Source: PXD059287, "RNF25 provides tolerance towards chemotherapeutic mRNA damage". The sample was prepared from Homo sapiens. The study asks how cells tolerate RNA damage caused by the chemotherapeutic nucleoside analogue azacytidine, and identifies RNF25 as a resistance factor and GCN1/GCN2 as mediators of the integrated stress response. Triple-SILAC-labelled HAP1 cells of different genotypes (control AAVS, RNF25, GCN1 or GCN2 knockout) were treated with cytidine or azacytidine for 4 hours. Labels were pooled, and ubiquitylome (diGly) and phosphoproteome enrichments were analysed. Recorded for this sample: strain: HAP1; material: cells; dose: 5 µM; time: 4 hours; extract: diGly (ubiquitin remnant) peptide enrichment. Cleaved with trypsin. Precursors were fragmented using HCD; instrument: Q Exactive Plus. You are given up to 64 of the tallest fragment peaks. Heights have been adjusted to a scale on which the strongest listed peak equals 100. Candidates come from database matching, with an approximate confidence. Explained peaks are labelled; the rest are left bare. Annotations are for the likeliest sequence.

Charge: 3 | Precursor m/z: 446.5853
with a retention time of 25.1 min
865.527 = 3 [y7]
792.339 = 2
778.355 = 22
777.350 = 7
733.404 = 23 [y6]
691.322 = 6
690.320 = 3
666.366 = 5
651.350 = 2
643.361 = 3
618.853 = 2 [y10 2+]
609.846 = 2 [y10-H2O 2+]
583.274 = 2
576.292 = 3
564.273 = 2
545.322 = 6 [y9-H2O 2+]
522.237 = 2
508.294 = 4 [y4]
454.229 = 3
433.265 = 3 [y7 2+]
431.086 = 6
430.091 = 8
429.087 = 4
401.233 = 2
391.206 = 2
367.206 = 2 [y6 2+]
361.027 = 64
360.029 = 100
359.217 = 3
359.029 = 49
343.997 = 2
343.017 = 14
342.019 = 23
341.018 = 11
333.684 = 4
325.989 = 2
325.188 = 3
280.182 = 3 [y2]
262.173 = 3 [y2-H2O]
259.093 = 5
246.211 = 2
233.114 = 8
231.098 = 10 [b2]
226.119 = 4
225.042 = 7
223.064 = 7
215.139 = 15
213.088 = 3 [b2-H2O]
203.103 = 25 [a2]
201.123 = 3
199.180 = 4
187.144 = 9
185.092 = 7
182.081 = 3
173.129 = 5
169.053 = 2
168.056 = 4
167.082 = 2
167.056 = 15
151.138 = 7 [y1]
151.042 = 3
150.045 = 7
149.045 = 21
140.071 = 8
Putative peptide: TEELK[Label:2H(4)]PQVEEK[Label:2H(4)]
Reliability: 99%
Other candidates: none found
Modifications: a SILAC label on K5 and a SILAC label on K11
Molecular formula: C57H88[2H]8N14O22
Calculated mass: 1336.7326 Da
Error: +1.1 ppm
Explained intensity: 16%
Bond coverage: 7 of 10
From protein: Ras GTPase-activating protein-binding protein 2 (G3BP2, Q9UN86)
Order not shown by the fragments: E3-L4, P6-Q7, V8-E9